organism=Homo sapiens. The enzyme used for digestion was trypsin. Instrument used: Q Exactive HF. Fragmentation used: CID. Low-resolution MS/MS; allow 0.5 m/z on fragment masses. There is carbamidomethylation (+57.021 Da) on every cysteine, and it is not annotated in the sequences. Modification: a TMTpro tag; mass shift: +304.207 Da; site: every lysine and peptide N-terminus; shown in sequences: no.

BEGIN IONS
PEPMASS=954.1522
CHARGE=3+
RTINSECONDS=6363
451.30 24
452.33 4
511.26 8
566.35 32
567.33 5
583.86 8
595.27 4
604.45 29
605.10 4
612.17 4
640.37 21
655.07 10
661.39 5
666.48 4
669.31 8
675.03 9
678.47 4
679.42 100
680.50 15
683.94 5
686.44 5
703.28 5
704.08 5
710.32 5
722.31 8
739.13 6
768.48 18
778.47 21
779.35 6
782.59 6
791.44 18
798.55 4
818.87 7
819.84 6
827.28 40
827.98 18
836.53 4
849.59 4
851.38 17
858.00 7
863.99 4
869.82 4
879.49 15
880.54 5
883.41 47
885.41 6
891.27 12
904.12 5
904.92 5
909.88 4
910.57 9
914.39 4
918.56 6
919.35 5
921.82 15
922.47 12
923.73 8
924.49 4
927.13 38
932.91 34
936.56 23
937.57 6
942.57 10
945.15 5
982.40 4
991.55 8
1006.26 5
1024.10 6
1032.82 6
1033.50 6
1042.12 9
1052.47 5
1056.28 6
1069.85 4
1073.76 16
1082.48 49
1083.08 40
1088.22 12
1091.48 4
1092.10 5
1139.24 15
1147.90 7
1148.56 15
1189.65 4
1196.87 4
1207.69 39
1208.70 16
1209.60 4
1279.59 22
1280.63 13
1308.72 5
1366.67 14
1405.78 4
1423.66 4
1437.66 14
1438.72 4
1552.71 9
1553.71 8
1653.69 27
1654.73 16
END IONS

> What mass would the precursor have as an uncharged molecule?
2859.435 Da; that is (m/z − 1.00728) times 3.

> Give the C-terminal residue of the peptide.
Lysine, K.

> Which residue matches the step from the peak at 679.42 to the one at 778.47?
Here the gap is 99.05, a match for valine (V) with its residue mass of 99.07.

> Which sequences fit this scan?
GSSWESNNLSADTPCATVLDK - 0.99

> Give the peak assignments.
451.30 (y1), 452.33 (y1 13C), 566.35 (y2), 567.33 (y2 13C), 583.86 (b8^2), 604.45 (y8^2), 640.37 (b9^2), 655.07 (y9^2), 661.39 (y3-H2O), 675.03 (b10-H2O^2), 679.42 (y3), 680.50 (y3 13C), 683.94 (b10^2), 710.32 (b11-H2O^2), 722.31 (b4), 778.47 (y4), 779.35 (y4 13C), 791.44 (y12^2), 827.28 (b13^2), 851.38 (b5), 879.49 (y5), 880.54 (y5 13C), 904.92 (y14^2), 991.55 (b16^2), 1042.12 (b17^2), 1052.47 (b7), 1082.48 (b18-H2O^2), 1091.48 (b18^2), 1139.24 (b19-H2O^2), 1189.65 (y8-H2O), 1207.69 (y8), 1208.70 (y8 13C), 1279.59 (b9), 1280.63 (b9 13C), 1308.72 (y9), 1366.67 (b10), 1423.66 (y10), 1437.66 (b11), 1438.72 (b11 13C), 1552.71 (b12), 1553.71 (b12 13C), 1653.69 (b13), 1654.73 (b13 13C)

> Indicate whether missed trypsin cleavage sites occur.
Zero.

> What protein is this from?
Shugoshin 2 (SGO2, Q562F6), residues 277 to 297.